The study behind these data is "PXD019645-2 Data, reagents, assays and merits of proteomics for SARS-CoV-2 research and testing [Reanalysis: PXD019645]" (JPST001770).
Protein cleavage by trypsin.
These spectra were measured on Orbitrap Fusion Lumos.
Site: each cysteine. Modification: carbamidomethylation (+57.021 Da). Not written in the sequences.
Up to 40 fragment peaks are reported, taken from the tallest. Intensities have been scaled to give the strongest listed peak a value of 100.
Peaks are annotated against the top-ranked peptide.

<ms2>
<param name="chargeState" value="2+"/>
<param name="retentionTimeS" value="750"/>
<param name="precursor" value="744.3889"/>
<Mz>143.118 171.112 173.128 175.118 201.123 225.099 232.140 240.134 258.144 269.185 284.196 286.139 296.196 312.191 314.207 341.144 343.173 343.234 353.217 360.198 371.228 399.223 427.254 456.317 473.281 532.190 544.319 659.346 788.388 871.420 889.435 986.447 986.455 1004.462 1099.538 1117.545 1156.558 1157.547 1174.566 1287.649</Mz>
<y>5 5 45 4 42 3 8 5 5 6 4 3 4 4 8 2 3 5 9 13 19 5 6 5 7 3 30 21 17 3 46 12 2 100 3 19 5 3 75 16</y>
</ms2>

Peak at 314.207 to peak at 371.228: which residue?
The peaks are 57.021 apart, matching glycine (G) with residue mass 57.021.

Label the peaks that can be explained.
175.118 y1 +R, 232.140 y2 +G, 360.198 y3 +Q, 473.281 y4 +I, 544.319 y5 +A, 659.346 y6 +D, 788.388 y7 +E, 889.435 y8 +T, 1004.462 y9 +D, 1117.545 y10 +I, 1174.566 y11 +G, 1287.649 y12 +L, 201.123 b2 +SL, 314.207 b3 +L, 371.228 b4 +G, 343.173 y3-17, 871.420 y8-18, 986.455 y9-18, 1099.538 y10-18, 1156.558 y11-18, 1157.547 y11-17, 296.196 b3-18, 353.217 b4-18, 173.128 a2, 343.234 a4, 143.118 internal-LG-28, 171.112 internal-LG, 284.196 internal-LLG, 286.139 internal-GID, 399.223 internal-LGID

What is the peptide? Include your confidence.
1) SLLGIDTEDAIQGR [0.99]

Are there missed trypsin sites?
No.

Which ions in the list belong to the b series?
b2, b3 and b4.

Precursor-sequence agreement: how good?
theoretical_mz=744.3886; error=+0.3 ppm.

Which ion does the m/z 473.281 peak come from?
The identity of the m/z 473.281 peak is y4: the last 4 residues (IQGR), charge 1+.